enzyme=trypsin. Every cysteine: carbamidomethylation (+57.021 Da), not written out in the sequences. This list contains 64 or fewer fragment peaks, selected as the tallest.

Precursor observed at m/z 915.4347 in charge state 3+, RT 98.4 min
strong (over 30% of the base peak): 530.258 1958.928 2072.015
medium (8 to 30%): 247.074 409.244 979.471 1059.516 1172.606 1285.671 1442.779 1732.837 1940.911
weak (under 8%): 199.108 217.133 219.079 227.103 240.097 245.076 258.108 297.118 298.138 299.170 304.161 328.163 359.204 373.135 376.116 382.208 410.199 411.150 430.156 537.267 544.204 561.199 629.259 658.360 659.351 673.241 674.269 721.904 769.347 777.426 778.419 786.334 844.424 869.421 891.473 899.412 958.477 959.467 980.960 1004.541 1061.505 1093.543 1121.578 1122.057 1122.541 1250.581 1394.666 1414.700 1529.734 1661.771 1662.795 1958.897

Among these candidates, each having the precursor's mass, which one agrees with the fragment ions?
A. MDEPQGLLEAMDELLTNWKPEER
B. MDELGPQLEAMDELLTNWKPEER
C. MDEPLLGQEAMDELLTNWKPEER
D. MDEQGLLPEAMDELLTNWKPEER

It's D: MDEQGLLPEAMDELLTNWKPEER. Ion matches (b and y): 11 for A, 11 for B, 11 for C and 14 for D.

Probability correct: 99%
Marked peaks: 304.16 [y2], 530.26 [y4], 658.36 [y5], 844.42 [y6], 958.48 [y7], 1059.52 [y8], 1172.61 [y9], 1285.67 [y10], 1529.73 [y12], 979.47 [y16²⁺], 247.07 [b2], 376.12 [b3], 561.20 [b5], 674.27 [b6], 1940.91 [y16-NH3], 769.35 [b7-H2O], 219.08 [a2], 298.14 [int. PEA], 299.17 [int. QGL], 373.14 [int. DEQ], 430.16 [int. DEQG], 544.20 [int. PEAMD]